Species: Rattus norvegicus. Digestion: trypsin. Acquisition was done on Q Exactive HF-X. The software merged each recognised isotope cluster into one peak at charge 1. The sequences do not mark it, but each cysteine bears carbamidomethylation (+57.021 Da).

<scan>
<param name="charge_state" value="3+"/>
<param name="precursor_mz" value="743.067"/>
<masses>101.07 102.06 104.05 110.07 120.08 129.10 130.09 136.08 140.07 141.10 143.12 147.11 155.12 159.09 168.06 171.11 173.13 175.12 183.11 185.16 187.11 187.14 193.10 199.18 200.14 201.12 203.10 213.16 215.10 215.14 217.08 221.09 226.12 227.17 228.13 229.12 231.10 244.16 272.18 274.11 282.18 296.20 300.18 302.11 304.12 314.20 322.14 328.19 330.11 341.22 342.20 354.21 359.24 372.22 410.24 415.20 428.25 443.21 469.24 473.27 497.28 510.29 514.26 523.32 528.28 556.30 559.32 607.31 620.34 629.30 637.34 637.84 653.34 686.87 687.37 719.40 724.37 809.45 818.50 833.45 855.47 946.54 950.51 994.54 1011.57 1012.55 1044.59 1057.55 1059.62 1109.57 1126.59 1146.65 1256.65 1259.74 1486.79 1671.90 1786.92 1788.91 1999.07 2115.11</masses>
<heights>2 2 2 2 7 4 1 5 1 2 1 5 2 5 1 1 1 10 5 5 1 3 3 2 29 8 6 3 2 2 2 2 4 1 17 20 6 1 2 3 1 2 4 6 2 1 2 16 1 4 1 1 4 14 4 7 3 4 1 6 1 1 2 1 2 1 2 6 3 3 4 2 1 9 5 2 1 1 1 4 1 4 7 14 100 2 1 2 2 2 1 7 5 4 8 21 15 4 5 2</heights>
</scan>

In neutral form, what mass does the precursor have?
A neutral mass of 2226.179 Da follows from (m/z − 1.00728) × 3.

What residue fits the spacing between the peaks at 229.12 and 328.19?
Observed 99.07, residue mass 99.07, matched to valine (V).

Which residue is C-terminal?
Arginine, written R.

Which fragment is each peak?
175.12 y1 +R; 359.24 y3 +AL; 559.32 y5 +AE; 1011.57 y9; 1126.59 y10 +D; 637.34 y11++ +F; 686.87 y12++ +V; 1671.90 y14 +WL; 1786.92 y15 +D; 950.51 y16++ +I; 1999.07 y17 +V; 1057.55 y18++ +D; 229.12 b2 +ID; 328.19 b3 +V; 556.30 b5 +ID; 855.47 b7 +WL; 994.54 y9-NH3; 497.28 y9-H2O++; 1109.57 y10-NH3; 1256.65 y11-NH3; 724.37 b6-H2O; 201.12 a2; 185.16 int(VI-CO); 213.16 int(VI); 302.11 int(DW); 415.20 int(IDW); 443.21 int(DVID); 514.26 int(VIDW); 528.28 int(IDWL); 653.34 int(PAQRAE); 101.07 imm Q; 102.06 imm E; 120.08 imm F; 159.09 imm W

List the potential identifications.
IDVIDWLVFDPAQRAEALR, probability 99%

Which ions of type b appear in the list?
b2, b3, b5 and b7.